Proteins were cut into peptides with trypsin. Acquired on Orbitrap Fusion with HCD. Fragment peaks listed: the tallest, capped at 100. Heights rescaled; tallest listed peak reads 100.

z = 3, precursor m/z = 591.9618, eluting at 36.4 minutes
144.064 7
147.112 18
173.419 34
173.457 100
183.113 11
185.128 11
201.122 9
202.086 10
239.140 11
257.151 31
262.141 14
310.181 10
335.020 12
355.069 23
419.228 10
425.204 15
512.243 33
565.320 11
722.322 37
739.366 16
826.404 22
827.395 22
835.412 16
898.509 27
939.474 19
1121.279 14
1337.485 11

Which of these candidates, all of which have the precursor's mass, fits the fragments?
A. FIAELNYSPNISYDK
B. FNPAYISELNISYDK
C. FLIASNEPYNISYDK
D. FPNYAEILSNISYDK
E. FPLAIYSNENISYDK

D, which is FPNYAEILSNISYDK. b and y ions that find a matching peak: 5 for A, 5 for B, 5 for C, 9 for D and 5 for E.

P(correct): 99%
Fragment matches:
y1: 147.112
y2: 262.141
y3: 425.204
y4: 512.243
b6: 722.322
y6: 739.366
y7: 826.404
b7: 835.412
y8: 939.474